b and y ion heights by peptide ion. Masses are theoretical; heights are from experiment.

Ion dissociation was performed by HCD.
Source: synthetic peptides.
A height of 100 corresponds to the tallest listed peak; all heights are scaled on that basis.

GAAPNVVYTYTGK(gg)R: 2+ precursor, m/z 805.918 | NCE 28
129.066 3 b(2)
175.119 4 y(1)
200.103 3 b(3)
297.156 1 b(4)
411.199 2 b(5)
417.257 1 y(2)
474.278 7 y(3)
510.267 17 b(6)
575.326 12 y(4)
609.336 11 b(7)
706.370 69 y(11)(2+)
738.389 18 y(5)
741.889 10 y(12)(2+)
772.399 4 b(8)
839.437 39 y(6)
873.446 2 b(9)
1002.500 100 y(7)
1101.569 77 y(8)
1200.637 15 y(9)
1314.680 8 y(10)
1411.733 11 y(11)

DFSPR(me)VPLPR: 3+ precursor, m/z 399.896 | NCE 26
175.119 1 y(1)
241.658 1 y(4)(2+)
263.103 6 b(2)
272.172 4 y(2)
424.777 34 y(7)(2+)
468.293 100 y(8)(2+)
482.309 7 y(4)
541.827 5 y(9)(2+)
581.377 2 y(5)

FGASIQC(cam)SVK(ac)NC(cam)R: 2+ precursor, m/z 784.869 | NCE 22
175.119 6 y(1)
276.134 4 b(3)
335.150 13 y(2)
363.166 12 b(4)
449.193 32 y(3)
476.250 21 b(5)
547.247 15 y(8)(2+)
603.790 5 y(9)(2+)
604.309 20 b(6)
619.298 37 y(4)
647.306 25 y(10)(2+)
682.824 23 y(11)(2+)
711.335 9 y(12)(2+)
718.366 20 y(5)
764.340 11 b(7)
805.398 31 y(6)
950.440 6 b(9)
965.429 68 y(7)
1093.488 100 y(8)
1120.546 6 b(10)
1206.572 17 y(9)
1234.589 6 b(11)
1293.604 12 y(10)
1394.619 4 b(12)

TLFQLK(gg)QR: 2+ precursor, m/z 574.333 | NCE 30
175.119 9 y(1)
215.139 50 b(2)
303.178 15 y(2)
329.703 2 y(4)(2+)
362.207 8 b(3)
393.733 4 y(5)(2+)
467.267 35 y(6)(2+)
490.266 6 b(4)
523.809 3 y(7)(2+)
545.315 41 y(3)
603.350 2 b(5)
658.399 64 y(4)
786.458 59 y(5)
845.488 1 b(6)
933.526 100 y(6)

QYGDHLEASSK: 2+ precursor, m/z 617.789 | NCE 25
147.113 25 y(1)
234.145 25 y(2)
292.129 25 b(2)
392.214 50 y(4)
472.228 25 y(9)(2+)
521.257 50 y(5)
553.759 25 y(10)(2+)
634.341 25 y(6)
771.400 50 y(7)
943.448 100 y(9)

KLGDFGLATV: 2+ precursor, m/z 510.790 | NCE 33
118.086 55 y(1)
219.134 98 y(2)
242.186 4 b(2)
290.171 3 y(3)
299.208 2 b(3)
366.208 5 b(7)(2+)
414.235 11 b(4)
452.250 10 b(9)(2+)
618.325 38 b(6)
731.409 77 b(7)
802.446 100 b(8)
903.493 25 b(9)

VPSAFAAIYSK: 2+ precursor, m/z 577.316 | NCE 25
147.113 1 y(1)
197.128 8 b(2)
234.145 3 y(2)
284.160 2 b(3)
355.198 3 b(4)
397.208 3 y(3)
502.266 1 b(5)
510.292 2 y(4)
527.782 100 y(10)(2+)
581.329 3 y(5)
652.366 6 y(6)
757.424 1 b(8)
799.435 8 y(7)
870.472 6 y(8)
957.504 19 y(9)
1054.557 5 y(10)

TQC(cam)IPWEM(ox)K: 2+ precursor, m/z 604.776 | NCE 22
147.113 2 y(1)
230.114 57 b(2)
294.148 6 y(2)
390.144 30 b(3)
423.191 4 y(3)
490.222 5 y(7)(2+)
503.228 25 b(4)
554.252 7 y(8)(2+)
609.270 4 y(4)
706.323 100 y(5)
819.407 20 y(6)
979.438 82 y(7)